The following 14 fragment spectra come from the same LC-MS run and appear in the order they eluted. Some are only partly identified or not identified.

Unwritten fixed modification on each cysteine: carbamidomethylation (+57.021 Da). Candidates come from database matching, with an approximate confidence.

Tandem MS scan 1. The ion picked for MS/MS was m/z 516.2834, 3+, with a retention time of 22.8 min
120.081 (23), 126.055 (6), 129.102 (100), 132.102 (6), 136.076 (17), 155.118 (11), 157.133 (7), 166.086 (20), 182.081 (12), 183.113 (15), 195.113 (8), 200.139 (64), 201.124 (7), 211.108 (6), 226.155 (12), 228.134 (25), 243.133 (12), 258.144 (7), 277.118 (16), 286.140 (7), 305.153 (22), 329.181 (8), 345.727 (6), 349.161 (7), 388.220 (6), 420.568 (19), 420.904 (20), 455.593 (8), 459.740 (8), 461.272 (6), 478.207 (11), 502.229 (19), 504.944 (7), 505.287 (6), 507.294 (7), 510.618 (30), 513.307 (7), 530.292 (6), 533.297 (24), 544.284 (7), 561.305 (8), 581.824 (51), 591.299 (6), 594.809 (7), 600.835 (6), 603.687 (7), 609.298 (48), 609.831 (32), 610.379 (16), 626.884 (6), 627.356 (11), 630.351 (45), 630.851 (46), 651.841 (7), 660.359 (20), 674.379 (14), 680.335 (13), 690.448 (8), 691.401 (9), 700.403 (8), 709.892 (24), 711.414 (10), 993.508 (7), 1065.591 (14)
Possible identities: {"NLTPKGKQAPGGHEL": "very strong"}
Protein match: Asparagine--tRNA ligase, cytoplasmic (NARS1, O43776)
Measured neutral mass: 1545.828 Da
Explained peaks: {"200.14": "a2", "609.30": "y6", "609.83": "y12 2+", "228.13": "b2", "305.15": "y6 2+", "660.36": "y13 2+", "680.34": "y7", "243.13": "y2-H2O", "561.31": "y11 2+", "329.18": "b3", "459.74": "y9-H2O 2+", "993.51": "y10", "349.16": "PGGH internal", "651.84": "y13-NH3 2+", "132.10": "y1", "211.11": "b2-NH3"}

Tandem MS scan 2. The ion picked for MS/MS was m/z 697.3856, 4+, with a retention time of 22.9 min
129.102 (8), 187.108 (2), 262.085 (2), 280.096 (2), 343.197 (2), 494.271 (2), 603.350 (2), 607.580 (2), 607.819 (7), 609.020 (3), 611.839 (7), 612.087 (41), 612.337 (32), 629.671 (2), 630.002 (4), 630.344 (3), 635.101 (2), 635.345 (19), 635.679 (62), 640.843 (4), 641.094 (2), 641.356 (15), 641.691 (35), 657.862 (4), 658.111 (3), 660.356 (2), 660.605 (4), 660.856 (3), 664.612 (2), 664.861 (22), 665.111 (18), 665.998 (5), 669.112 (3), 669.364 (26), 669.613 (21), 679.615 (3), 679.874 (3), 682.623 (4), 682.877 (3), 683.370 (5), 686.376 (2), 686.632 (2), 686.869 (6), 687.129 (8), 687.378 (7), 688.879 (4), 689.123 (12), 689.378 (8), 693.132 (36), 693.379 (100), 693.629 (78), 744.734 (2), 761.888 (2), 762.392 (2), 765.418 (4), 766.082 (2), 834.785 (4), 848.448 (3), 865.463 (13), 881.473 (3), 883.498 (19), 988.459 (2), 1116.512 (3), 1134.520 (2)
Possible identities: unknown
Measured neutral mass: 2785.513 Da

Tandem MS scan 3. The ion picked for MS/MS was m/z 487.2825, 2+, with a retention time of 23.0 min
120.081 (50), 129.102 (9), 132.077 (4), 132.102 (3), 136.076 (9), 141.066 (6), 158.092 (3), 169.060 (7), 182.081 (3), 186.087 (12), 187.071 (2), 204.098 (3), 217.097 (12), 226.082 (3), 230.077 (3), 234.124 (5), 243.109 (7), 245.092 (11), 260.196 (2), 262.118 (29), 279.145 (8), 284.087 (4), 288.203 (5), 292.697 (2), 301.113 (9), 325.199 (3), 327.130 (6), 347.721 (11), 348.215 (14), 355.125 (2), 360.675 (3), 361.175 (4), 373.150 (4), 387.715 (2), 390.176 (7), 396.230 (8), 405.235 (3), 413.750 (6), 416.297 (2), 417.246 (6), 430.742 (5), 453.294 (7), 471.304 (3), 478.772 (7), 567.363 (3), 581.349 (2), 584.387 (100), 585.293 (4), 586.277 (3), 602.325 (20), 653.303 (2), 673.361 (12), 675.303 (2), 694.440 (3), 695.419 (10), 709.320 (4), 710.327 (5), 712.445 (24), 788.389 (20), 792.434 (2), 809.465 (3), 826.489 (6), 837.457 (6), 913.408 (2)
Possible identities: no peptide assigned
Measured neutral mass: 972.550 Da
Part of the spectrum fits: ANDANAERL, 2+, precursor 487.24. Ions: y1 132.10, b2 186.09, y2 288.20, b3 301.11, y3 417.25, y5 602.33, y6 673.36, y7 788.39

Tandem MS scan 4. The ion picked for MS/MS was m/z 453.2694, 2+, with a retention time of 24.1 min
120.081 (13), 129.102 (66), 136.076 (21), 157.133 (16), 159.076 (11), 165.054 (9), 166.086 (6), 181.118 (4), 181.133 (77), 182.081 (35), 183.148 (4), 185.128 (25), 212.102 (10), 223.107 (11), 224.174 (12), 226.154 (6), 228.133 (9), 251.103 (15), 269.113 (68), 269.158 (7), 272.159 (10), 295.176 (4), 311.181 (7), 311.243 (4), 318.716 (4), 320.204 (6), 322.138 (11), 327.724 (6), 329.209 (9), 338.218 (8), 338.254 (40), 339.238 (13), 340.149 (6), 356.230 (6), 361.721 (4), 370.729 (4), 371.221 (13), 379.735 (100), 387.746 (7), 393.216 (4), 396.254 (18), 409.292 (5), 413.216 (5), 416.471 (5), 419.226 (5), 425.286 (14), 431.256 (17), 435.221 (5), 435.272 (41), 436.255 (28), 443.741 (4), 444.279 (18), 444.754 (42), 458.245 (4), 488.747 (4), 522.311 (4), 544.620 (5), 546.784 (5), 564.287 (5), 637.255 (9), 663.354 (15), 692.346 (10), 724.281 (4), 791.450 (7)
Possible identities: unassigned
Measured neutral mass: 904.524 Da

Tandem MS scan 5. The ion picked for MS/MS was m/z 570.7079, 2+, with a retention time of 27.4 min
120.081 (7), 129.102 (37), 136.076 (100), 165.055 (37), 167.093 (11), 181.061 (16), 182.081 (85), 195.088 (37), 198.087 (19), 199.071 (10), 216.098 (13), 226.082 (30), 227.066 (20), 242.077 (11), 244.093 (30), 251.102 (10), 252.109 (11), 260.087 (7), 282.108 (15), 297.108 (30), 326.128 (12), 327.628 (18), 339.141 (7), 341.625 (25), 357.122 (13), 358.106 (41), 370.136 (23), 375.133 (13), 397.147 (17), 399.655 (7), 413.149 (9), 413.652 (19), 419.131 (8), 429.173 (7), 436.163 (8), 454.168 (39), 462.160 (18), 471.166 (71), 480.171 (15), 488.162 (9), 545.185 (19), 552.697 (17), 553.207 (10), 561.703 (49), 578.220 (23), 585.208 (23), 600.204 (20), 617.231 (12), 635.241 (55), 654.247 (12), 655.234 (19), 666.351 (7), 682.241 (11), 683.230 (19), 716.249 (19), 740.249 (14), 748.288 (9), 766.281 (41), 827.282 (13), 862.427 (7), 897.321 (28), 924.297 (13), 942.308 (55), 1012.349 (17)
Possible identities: {"QDMMGHGSDY": "very strong"}
Protein match: X-ray repair cross-complementing protein 6 (XRCC6, P12956)
Measured neutral mass: 1139.401 Da
Explained peaks: {"136.08": "Y immonium", "182.08": "y1", "471.17": "b9-H2O 2+", "942.31": "b9-NH3", "635.24": "y6", "561.70": "parent-H2O 2+", "766.28": "y7", "358.11": "b3-NH3", "195.09": "GH internal", "244.09": "b2", "297.11": "y2", "226.08": "b2-H2O", "897.32": "y8", "341.63": "b6-H2O 2+", "370.14": "b7-H2O 2+", "578.22": "y5", "227.07": "b2-NH3", "683.23": "b6-NH3", "545.19": "b5-H2O", "413.65": "b8-H2O 2+", "397.15": "HGSD internal", "1012.35": "y9", "480.17": "b9 2+", "740.25": "b7-NH3", "357.12": "b3-H2O", "216.10": "a2", "827.28": "b8-NH3", "375.13": "b3", "617.23": "y6-H2O", "326.13": "MGH internal", "167.09": "GH-CO internal", "252.11": "GHG internal", "242.08": "GSD-H2O internal", "682.24": "b6-H2O", "488.16": "b4-H2O", "339.14": "GHGS internal", "260.09": "GSD internal"}

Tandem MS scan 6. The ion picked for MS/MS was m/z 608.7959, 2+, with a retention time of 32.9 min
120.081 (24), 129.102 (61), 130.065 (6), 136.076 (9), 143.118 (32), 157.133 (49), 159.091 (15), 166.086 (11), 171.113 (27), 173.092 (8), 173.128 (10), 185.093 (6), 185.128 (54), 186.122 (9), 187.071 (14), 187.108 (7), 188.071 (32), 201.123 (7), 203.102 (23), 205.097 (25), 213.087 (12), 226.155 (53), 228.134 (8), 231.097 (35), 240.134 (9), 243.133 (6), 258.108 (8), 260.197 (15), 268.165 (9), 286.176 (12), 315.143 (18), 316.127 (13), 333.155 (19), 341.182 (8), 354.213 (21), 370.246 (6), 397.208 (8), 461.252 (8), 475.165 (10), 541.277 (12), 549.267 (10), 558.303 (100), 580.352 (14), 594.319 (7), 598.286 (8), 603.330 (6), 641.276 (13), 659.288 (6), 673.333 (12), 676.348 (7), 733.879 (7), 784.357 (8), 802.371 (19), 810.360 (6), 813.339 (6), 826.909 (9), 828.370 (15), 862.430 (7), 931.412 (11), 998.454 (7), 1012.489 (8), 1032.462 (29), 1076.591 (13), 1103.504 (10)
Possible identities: {"LATEEDPKQW": "very strong"}
Protein match: Activating signal cointegrator 1 complex subunit 3 (ASCC3, Q8N3C0)
Measured neutral mass: 1215.577 Da
Explained peaks: {"558.30": "y4", "185.13": "b2", "226.16": "PK internal", "157.13": "a2", "231.10": "TE internal", "1032.46": "y8", "205.10": "y1", "203.10": "TE-CO internal", "354.21": "PKQ internal", "802.37": "y6", "333.16": "y2", "315.14": "y2-H2O", "159.09": "W immonium", "641.28": "b6-H2O", "316.13": "y2-NH3", "673.33": "y5", "541.28": "y4-NH3", "286.18": "b3", "213.09": "DP internal", "931.41": "y7", "475.17": "TEED internal", "1103.50": "y9", "268.17": "b3-H2O", "461.25": "y3", "341.18": "DPK internal", "173.09": "AT internal", "784.36": "y6-H2O", "397.21": "b4-H2O", "1012.49": "b9", "185.09": "DP-CO internal", "659.29": "b6"}

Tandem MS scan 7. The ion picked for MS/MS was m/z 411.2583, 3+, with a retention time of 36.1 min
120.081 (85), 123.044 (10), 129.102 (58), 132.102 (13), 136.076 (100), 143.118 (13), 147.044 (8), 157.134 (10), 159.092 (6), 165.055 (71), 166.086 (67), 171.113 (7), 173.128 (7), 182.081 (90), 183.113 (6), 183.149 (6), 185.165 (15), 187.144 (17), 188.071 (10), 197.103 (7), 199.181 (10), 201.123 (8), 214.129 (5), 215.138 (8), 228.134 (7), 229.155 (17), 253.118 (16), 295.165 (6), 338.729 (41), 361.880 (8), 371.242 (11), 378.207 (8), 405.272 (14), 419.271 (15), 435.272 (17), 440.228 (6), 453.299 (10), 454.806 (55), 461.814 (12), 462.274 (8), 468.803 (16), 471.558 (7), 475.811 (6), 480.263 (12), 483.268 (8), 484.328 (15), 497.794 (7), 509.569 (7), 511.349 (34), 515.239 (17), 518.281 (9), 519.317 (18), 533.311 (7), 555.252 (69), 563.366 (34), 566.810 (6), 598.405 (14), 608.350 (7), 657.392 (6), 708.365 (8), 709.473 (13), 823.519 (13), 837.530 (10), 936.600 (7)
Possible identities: no peptide assigned
Measured neutral mass: 1230.753 Da

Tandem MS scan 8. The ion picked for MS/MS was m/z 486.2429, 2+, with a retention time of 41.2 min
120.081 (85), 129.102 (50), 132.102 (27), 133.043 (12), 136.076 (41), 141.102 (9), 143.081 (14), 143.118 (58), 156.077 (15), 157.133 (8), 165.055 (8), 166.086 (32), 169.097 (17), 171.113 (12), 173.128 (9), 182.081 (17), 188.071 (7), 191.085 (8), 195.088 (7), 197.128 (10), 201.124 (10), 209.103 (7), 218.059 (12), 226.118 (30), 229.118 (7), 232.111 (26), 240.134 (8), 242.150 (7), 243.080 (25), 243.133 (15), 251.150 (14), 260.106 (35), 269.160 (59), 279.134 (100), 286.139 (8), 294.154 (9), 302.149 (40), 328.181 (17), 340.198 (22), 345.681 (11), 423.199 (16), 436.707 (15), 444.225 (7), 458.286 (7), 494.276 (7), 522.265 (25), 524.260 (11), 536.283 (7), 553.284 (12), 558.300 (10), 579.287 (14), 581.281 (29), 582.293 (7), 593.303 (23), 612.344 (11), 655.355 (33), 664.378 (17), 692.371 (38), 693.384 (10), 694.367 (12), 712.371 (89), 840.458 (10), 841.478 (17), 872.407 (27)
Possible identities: {"VCGPAFAHL": "very strong"}
Protein match: Pseudouridylate synthase TRUB2, mitochondrial (TRUB2, O95900)
Measured neutral mass: 970.471 Da
Explained peaks: {"712.37": "y7", "120.08": "F immonium", "269.16": "y2", "260.11": "b2", "655.36": "y6", "226.12": "GPA internal", "132.10": "y1", "872.41": "y8", "232.11": "a2", "340.20": "y3", "328.18": "y6 2+", "436.71": "y8 2+", "251.15": "y2-H2O", "133.04": "C(cam) immonium", "524.26": "PAFAH internal", "558.30": "y5"}

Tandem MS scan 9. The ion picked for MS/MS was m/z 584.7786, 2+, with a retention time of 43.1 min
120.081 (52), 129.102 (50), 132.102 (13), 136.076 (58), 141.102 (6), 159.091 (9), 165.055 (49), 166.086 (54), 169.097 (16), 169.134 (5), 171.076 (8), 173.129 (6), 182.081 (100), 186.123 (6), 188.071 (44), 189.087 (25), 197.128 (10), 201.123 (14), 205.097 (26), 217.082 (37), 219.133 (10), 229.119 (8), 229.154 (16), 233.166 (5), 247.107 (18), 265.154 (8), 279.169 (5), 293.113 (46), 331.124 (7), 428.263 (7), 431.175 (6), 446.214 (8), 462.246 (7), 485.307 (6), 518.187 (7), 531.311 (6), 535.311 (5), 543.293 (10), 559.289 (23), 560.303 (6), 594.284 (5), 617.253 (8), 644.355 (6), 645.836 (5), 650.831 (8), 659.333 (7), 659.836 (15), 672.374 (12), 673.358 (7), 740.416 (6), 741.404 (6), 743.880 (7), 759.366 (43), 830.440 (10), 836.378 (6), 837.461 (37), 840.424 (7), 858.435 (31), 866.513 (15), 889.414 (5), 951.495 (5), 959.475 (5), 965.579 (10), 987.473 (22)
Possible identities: {"KLWDTDVEY": "strong"}
Protein match: Transducin beta-like protein 2 (TBL2, Q9Y4P3)
Measured neutral mass: 1167.543 Da
Explained peaks: {"182.08": "y1", "136.08": "Y immonium", "293.11": "y2-H2O", "759.37": "b6", "858.44": "b7", "987.47": "b8", "543.29": "b4", "830.44": "a7", "159.09": "W immonium", "518.19": "WDTD internal", "428.26": "b3", "840.42": "b7-H2O", "431.18": "DTDV internal"}

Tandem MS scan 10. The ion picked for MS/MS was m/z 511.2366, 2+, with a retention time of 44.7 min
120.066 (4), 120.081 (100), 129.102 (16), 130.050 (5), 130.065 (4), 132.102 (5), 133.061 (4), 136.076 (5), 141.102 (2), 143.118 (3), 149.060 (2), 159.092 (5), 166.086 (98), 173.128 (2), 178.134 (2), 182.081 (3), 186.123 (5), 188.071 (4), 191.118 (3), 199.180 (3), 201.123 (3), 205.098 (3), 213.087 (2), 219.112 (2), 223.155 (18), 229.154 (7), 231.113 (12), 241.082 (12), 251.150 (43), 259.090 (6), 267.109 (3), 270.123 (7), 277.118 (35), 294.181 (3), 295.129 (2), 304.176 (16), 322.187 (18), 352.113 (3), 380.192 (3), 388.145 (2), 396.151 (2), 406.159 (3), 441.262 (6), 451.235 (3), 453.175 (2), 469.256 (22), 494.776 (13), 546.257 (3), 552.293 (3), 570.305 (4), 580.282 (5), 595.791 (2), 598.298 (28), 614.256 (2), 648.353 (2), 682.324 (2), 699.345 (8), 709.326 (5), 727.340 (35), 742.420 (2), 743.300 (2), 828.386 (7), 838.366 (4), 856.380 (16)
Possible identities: {"HLAFEEEF": "very strong"}
Protein match: Eukaryotic translation initiation factor 3 subunit I (EIF3I, Q13347)
Measured neutral mass: 1020.459 Da
Explained peaks: {"120.08": "F immonium", "166.09": "y1", "251.15": "b2", "277.12": "y2-H2O", "727.34": "b6", "598.30": "b5", "469.26": "b4", "322.19": "b3", "223.16": "a2", "856.38": "b7", "304.18": "b3-H2O", "241.08": "EE-H2O internal", "699.35": "a6", "828.39": "a7", "259.09": "EE internal", "441.26": "a4", "709.33": "b6-H2O", "580.28": "b5-H2O", "570.31": "a5", "838.37": "b7-H2O", "406.16": "y3-H2O", "191.12": "AF-CO internal", "219.11": "AF internal", "295.13": "y2"}

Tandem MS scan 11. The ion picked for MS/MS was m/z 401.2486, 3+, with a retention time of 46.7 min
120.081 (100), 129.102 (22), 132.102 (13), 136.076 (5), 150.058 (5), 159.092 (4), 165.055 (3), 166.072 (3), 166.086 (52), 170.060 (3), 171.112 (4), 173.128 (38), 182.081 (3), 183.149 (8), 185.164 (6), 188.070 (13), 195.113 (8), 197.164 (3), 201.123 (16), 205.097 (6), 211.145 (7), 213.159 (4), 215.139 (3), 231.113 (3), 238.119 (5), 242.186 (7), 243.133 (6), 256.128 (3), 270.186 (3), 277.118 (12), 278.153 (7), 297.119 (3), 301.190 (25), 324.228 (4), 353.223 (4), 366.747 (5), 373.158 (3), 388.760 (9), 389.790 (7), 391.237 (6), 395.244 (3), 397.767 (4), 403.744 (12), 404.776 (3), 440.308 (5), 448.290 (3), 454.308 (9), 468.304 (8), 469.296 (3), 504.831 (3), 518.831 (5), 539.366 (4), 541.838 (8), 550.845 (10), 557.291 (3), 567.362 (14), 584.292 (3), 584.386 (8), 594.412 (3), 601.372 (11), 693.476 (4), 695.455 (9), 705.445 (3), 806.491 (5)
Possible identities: {"TPRLVKVLEF": "very strong"}
Protein match: Nucleolar protein 14 (NOP14, P78316)
Measured neutral mass: 1200.724 Da
Explained peaks: {"120.08": "F immonium", "166.09": "y1", "567.36": "b5", "277.12": "y2-H2O", "601.37": "parent 2+", "550.85": "y9 2+", "388.76": "b7-H2O 2+", "695.46": "b6", "454.31": "b8 2+", "541.84": "y9-H2O 2+", "185.16": "LV-CO internal", "243.13": "LE internal", "518.83": "b9 2+", "213.16": "LV internal", "397.77": "b7 2+", "171.11": "a2", "693.48": "PRLVKV internal", "539.37": "a5", "395.24": "parent-H2O 3+", "594.41": "PRLVK internal", "215.14": "LE-CO internal"}

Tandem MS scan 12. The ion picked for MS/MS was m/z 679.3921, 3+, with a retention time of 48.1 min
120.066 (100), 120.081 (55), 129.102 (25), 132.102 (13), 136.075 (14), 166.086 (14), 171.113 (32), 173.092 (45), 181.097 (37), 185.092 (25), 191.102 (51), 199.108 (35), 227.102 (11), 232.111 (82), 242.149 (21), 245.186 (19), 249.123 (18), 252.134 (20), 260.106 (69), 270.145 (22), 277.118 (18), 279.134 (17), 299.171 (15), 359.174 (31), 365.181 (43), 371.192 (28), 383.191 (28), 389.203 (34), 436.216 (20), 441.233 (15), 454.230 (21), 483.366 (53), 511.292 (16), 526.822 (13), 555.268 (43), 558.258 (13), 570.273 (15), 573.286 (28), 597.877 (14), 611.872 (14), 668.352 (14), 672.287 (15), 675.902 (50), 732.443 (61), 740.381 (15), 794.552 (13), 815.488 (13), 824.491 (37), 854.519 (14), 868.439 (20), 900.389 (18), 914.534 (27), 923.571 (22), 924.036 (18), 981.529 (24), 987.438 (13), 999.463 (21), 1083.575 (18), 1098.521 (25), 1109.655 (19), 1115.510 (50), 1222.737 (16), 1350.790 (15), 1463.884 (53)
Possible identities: unidentified
Measured neutral mass: 2035.154 Da

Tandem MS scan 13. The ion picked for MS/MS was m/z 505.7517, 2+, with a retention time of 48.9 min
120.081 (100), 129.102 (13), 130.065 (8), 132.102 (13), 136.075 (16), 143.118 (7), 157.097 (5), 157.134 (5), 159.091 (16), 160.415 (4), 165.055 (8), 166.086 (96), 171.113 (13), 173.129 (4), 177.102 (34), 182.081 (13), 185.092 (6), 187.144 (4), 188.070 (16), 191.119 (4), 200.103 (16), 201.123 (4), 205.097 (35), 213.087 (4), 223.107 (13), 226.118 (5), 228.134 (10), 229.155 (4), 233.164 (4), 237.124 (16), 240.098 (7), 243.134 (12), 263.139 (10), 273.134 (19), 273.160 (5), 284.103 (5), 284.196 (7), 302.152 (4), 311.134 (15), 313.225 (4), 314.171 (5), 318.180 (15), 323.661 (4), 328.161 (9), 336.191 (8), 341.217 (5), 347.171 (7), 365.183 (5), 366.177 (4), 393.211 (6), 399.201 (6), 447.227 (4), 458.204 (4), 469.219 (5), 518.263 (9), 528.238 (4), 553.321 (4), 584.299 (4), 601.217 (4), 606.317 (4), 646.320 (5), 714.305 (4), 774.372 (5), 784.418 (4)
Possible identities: {"GFLEAQQAF": "very strong"}
Protein match: Bifunctional glutamate/proline--tRNA ligase (EPRS1, P07814)
Measured neutral mass: 1009.489 Da
Explained peaks: {"120.08": "F immonium", "166.09": "y1", "205.10": "b2", "177.10": "a2", "200.10": "AQ internal", "237.12": "y2", "318.18": "b3", "243.13": "LE internal", "518.26": "b5", "328.16": "AQQ internal", "347.17": "y3-H2O", "399.20": "AQQA internal", "646.32": "b6", "774.37": "b7", "314.17": "LEA internal", "365.18": "y3", "447.23": "b4"}

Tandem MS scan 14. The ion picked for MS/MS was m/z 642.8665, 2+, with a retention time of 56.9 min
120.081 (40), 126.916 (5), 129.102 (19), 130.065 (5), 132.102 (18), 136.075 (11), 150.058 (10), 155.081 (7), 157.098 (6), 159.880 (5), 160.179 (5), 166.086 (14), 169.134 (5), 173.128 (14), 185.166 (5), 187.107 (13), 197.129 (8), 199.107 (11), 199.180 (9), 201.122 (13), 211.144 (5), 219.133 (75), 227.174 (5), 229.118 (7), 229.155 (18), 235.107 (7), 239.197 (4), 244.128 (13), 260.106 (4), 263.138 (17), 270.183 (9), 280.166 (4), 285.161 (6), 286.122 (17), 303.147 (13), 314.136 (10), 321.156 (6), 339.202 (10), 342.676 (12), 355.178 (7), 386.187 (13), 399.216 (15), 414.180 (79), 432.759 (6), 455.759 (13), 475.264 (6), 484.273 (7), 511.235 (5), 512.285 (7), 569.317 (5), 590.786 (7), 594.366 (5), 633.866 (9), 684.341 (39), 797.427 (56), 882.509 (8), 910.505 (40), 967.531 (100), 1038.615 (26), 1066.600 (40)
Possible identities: {"RGGGQLDLLGVSL": "very strong"}
Protein match: Chromosome transmission fidelity protein 18 homolog (CHTF18, Q8WVB6)
Measured neutral mass: 1283.718 Da
Explained peaks: {"967.53": "b10", "219.13": "y2", "797.43": "b8", "1066.60": "b11", "910.51": "b9", "684.34": "b7", "129.10": "GV-CO internal", "132.10": "y1", "399.22": "b8 2+", "244.13": "GVS internal", "455.76": "b9 2+", "187.11": "VS internal", "201.12": "y2-H2O", "342.68": "b7 2+", "199.18": "LL-CO internal", "633.87": "parent-H2O 2+", "270.18": "LGV internal", "229.12": "LD internal", "484.27": "b10 2+", "285.16": "b6 2+", "157.10": "GV internal", "475.26": "b10-H2O 2+", "227.17": "LL internal", "569.32": "b6"}

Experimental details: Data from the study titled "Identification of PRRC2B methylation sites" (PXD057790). The origin of the sample is Homo sapiens. The sample: strain: HEK 293T; extract: chymotrypsin digest. enzyme=chymotrypsin. The instrument was Q Exactive, and the fragmentation method was HCD.